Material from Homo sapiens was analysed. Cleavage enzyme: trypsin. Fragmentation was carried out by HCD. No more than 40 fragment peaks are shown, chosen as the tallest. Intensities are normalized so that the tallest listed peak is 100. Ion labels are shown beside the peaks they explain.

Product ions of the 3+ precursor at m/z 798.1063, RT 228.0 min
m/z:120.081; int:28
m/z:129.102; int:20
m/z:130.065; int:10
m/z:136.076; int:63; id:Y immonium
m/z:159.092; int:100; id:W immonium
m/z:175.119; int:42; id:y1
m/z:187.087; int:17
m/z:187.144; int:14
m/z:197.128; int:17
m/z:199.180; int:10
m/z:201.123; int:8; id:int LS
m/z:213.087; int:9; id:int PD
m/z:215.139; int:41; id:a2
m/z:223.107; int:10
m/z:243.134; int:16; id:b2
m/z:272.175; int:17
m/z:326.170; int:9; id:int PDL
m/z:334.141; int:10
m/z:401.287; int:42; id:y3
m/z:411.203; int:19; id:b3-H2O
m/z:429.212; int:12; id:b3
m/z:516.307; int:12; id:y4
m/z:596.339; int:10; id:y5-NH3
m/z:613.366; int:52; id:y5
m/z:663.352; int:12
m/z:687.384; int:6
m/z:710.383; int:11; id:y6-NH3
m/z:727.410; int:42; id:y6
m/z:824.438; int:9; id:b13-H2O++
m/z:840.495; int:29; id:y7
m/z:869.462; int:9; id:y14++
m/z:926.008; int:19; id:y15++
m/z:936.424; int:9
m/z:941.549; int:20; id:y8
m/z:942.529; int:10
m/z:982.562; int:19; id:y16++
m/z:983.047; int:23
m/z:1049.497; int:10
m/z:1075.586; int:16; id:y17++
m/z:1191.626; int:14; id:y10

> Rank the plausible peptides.
ELWILNRYLSYTLNPDLIR
Posterior probability: 99%

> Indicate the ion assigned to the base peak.
What appears at m/z 159.092 is W immonium, namely the immonium ion of tryptophan.